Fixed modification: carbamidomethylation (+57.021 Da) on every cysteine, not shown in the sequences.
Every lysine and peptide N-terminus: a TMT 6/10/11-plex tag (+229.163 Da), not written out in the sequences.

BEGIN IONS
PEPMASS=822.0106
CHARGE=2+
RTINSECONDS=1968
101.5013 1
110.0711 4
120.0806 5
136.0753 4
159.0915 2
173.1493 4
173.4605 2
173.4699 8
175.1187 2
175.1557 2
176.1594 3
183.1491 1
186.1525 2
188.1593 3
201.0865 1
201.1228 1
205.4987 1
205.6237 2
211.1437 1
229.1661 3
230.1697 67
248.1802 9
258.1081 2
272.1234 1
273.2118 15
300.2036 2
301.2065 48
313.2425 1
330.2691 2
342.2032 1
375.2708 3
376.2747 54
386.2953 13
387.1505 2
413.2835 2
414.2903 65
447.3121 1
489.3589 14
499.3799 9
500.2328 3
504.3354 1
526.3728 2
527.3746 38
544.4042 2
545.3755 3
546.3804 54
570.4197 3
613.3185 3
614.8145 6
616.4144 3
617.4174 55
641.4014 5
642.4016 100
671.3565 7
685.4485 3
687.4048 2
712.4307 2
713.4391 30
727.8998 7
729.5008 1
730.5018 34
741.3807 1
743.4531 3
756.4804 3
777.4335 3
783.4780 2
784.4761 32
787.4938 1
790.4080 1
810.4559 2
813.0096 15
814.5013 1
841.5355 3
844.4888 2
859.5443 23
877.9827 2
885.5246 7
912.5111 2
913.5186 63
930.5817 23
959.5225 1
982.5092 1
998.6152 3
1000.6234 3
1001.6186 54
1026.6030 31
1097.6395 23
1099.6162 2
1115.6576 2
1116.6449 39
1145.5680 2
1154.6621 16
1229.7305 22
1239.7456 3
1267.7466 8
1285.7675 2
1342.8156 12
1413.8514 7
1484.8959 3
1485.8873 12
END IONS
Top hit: ALIDAAEIAGLK
Reliability: high, 99%
Other candidates: none
Modifications: only the fixed ones
Elemental formula: C69[13C]8H133N15[15N]2O21
Theoretical neutral mass: 1642.0071 Da
Error: -0.3 ppm
Explained intensity: 85%
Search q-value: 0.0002
Protein's organism: Chaetomium thermophilum
Order not fixed by the main ion series: none
Matched peaks: 642.4016 is b4 | 230.1697 is tag ion | 414.2903 is b2 | 913.5186 is b7 | 617.4174 is y4 | 546.3804 is y3 | 1001.6186 is y8 | 376.2747 is y1 | 301.2065 is b1 | 1116.6449 is y9 | 527.3746 is b3 | 730.5018 is y5 | 784.4761 is b6 | 1026.6030 is b8 | 713.4391 is b5 | 930.5817 is y7 | 859.5443 is y6 | 1097.6395 is b9 | 1229.7305 is y10 | 1154.6621 is b10 | 813.0096 is p-H2O^2 | 273.2118 is a1 | 489.3589 is y2 | 386.2953 is a2 | 1342.8156 is y11 | 499.3799 is a3 | 1267.7466 is b11 | 885.5246 is a7 | 685.4485 is a5 | 841.5355 is y6-H2O | 756.4804 is a6 | 1239.7456 is a11 | 1099.6162 is y9-NH3 | 387.1505 is int(DAAE) | 258.1081 is int(DAA) | 272.1234 is int(AAE) | 342.2032 is int(LID) | 201.0865 is int(AE)

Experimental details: Sample from Thermochaetoides thermophila. Protein cleavage by trypsin. Spectra were acquired by HCD fragmentation; the instrument was Q Exactive Plus.